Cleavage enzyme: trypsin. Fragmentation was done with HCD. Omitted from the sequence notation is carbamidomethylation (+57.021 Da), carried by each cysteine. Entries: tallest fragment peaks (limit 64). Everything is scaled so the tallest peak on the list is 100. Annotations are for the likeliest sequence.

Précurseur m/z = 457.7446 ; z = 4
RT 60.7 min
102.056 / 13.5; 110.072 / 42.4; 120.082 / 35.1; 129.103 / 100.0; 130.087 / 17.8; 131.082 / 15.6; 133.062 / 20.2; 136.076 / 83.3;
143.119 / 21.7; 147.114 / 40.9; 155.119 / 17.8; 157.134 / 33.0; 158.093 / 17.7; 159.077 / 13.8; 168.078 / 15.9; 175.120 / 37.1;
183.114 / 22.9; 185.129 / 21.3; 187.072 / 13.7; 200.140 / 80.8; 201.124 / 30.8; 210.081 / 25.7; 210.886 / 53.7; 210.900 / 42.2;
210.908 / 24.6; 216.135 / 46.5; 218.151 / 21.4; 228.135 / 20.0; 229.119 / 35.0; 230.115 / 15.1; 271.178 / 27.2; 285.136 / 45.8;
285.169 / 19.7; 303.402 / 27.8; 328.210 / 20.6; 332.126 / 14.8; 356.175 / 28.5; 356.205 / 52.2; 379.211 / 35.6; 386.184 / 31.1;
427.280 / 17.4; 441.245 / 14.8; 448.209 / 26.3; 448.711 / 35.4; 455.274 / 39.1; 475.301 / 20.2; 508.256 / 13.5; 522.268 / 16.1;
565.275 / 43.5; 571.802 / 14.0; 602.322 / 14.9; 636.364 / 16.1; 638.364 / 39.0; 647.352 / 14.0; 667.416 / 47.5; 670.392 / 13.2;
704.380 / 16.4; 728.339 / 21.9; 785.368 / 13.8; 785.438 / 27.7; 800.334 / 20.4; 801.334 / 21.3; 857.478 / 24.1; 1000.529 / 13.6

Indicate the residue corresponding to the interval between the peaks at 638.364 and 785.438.
Between the peaks lies a gap of 147.074, matching phenylalanine (F), for which the residue mass is 147.068.

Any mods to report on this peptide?
Negative.

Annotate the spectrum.
175.120	y1
475.301	y4
638.364	y5
785.438	y6
1000.529	y8
285.169	b2
356.205	b3
455.274	b4
522.268	b10++
158.093	y1-NH3
328.210	a3
427.280	a4
120.082	imm(F)
136.076	imm(Y)

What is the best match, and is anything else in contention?
RQAVTNSANTFYATKR
Probability correct: 0.99

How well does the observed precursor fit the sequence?
+5.8 ppm, based on a calculated m/z of 457.7420.